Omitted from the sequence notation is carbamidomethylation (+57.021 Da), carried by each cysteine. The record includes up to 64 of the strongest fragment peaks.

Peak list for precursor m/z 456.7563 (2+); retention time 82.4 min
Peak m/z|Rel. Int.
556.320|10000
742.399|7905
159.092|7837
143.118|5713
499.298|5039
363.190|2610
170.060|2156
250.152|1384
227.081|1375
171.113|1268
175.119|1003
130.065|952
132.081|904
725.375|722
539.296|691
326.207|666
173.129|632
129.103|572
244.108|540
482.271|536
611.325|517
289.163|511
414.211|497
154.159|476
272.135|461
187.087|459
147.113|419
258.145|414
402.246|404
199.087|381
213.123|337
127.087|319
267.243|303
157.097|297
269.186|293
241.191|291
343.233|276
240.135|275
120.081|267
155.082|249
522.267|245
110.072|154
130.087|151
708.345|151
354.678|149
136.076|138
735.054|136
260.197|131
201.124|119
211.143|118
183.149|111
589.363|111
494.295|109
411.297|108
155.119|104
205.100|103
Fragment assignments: y1 +R = 175.119; y2 +N = 289.163; y3 +L = 402.246; y4 +P = 499.298; y4(2+) = 250.152; y5 +G = 556.320; y6 +W = 742.399; b2 +AV = 171.113; b4 +WG = 414.211; y2-NH3 = 272.135; y4-NH3 = 482.271; y5-NH3 = 539.296; y6-NH3 = 725.375; y6-NH3(2+) = 363.190; a2 = 143.118; int. GP-CO = 127.087; int. GP = 155.082; int. PL-CO = 183.149; int. PL = 211.143; int. WG = 244.108; immonium W = 159.092
Potential peptides:
1) AVWGPLNR [0.99]
PTMs: none | Elemental formula: C42H65N13O10 | Calculated monoisotopic mass: 911.4977 Da | Intensity explained: 77% | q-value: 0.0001 | Order not shown by the fragments: A1-V2

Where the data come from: The protease used was trypsin. Note that the instrument was Q Exactive.